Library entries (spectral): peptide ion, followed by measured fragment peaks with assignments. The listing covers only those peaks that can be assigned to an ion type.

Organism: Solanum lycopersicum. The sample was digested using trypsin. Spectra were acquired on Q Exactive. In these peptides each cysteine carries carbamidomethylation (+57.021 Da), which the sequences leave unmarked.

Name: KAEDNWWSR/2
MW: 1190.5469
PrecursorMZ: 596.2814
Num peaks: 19
112.087 4 Imm-R-NH3
129.112 6 Imm-R
159.091 13 Imm-W
172.144 4 a(2)
175.119 31 y(1)
182.128 4 b(2)-H2O
183.113 5 b(2)-NH3
200.139 5 b(2)
201.088 4 internal AE
262.152 8 y(2)
448.232 18 y(3)
587.768 8 precursor-NH3++
634.311 17 y(4)
748.352 49 y(5)
863.378 31 y(6)
974.412 5 y(7)-H2O
975.399 6 y(7)-NH3
992.418 70 y(7)
1063.459 100 y(8)
Conf.: 99%

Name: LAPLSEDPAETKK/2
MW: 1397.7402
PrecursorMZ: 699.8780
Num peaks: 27
129.103 23 y(1)-H2O
130.086 4 y(1)-NH3
147.113 9 y(1)
157.133 15 a(2)
169.098 4 internal AP
183.149 69 internal PL-CO
185.129 13 b(2)
211.144 38 internal PL
217.083 4 internal SE
282.181 5 b(3)
298.143 3 internal PAE
298.176 10 internal PLS
376.257 5 y(3)
399.188 4 internal PAET
527.284 5 internal PAETK
542.245 25 internal PLSED
559.291 3 y(10)++
598.813 11 y(11)-H2O++
607.817 75 y(11)++
643.335 3 y(12)++
673.389 79 y(6)
788.418 14 y(7)
917.455 13 y(8)
986.472 3 y(9)-H2O
1004.488 100 y(9)
1117.572 28 y(10)
1214.615 23 y(11)
Conf.: 99%

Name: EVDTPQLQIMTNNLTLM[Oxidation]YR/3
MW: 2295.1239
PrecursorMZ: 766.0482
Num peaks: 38
136.076 70 Imm-Y
175.120 29 y(1)
201.124 82 a(2)
211.109 32 b(2)-H2O
229.118 11 b(2)
326.137 31 b(3)-H2O
330.142 6 internal TNN
338.184 31 y(2)
339.204 45 internal PQL
344.146 7 b(3)
398.209 7 y(6)-NH3++
427.182 34 b(4)-H2O
445.197 9 b(4)
467.266 58 internal PQLQ
485.220 12 y(3)
534.306 11 y(4)-CH4SO
580.347 24 internal PQLQI
598.298 39 y(4)
635.355 53 y(5)-CH4SO
652.306 8 b(6)-H2O
670.306 20 b(6)
699.351 100 y(5)
783.391 10 b(7)
812.434 27 y(6)
893.432 9 b(8)-H2O
909.455 7 y(7)-NH3
911.456 26 b(8)
926.484 30 y(7)
976.525 22 y(8)-CH4SO
1023.485 17 y(8)-NH3
1024.529 10 b(9)
1040.525 31 y(8)
1077.570 42 y(9)-CH4SO
1141.566 32 y(9)
1208.610 28 y(10)-CH4SO
1255.584 19 y(10)-NH3
1272.616 27 y(10)
1321.694 11 y(11)-CH4SO
Conf.: 98%